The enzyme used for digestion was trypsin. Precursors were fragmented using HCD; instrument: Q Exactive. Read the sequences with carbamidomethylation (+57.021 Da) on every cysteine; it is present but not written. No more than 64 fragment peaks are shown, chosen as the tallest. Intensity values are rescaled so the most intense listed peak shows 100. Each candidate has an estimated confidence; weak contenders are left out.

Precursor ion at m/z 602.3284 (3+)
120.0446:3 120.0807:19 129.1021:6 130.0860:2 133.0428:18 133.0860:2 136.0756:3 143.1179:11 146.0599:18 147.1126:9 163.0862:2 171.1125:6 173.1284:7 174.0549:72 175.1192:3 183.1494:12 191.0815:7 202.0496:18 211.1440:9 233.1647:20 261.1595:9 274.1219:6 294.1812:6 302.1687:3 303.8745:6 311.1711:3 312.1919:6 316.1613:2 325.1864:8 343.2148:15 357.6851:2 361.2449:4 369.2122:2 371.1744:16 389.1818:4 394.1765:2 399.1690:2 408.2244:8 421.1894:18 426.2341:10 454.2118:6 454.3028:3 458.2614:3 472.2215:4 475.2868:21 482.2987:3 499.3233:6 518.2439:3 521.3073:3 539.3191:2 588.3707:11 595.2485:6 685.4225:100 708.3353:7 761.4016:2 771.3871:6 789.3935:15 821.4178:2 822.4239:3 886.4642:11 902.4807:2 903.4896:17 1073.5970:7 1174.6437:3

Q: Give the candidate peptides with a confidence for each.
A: FICPLTGLW(+31.99)PINTLK
Probability correct: 0.90

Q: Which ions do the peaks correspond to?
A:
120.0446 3 none
120.0807 19 imm F
129.1021 6 y(1)-H2O
130.0860 2 y(1)-NH3
133.0428 18 imm C(cam)
133.0860 2 none
136.0756 3 none
143.1179 11 GL-CO internal
146.0599 18 none
147.1126 9 y(1)
163.0862 2 none
171.1125 6 GL internal
173.1284 7 none
174.0549 72 none
175.1192 3 none
183.1494 12 PL-CO internal
191.0815 7 none
202.0496 18 none
211.1440 9 PL internal
233.1647 20 a(2)
261.1595 9 b(2)
274.1219 6 IC internal
294.1812 6 PLT-H2O internal
302.1687 3 none
303.8745 6 none
311.1711 3 none
312.1919 6 PLT internal
316.1613 2 none
325.1864 8 PIN internal
343.2148 15 y(6) 2+
357.6851 2 none
361.2449 4 y(3)
369.2122 2 PLTG internal
371.1744 16 ICP internal
389.1818 4 GLW(+31.99) internal
394.1765 2 none
399.1690 2 none
408.2244 8 none
421.1894 18 b(3)
426.2341 10 PINT internal
454.2118 6 none
454.3028 3 none
458.2614 3 y(4)-NH3
472.2215 4 CPLT internal
475.2868 21 y(4)
482.2987 3 PLTGL internal
499.3233 6 none
518.2439 3 b(4)
521.3073 3 none
539.3191 2 PINTL internal
588.3707 11 y(5)
595.2485 6 none
685.4225 100 y(6)
708.3353 7 none
761.4016 2 a(7)
771.3871 6 b(7)-H2O
789.3935 15 b(7)
821.4178 2 none
822.4239 3 none
886.4642 11 y(7)-NH3
902.4807 2 b(8)
903.4896 17 y(7)
1073.5970 7 y(9)
1174.6437 3 y(10)

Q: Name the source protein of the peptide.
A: Beta-2-glycoprotein 1 (APOH, P02749), residues 64 to 78.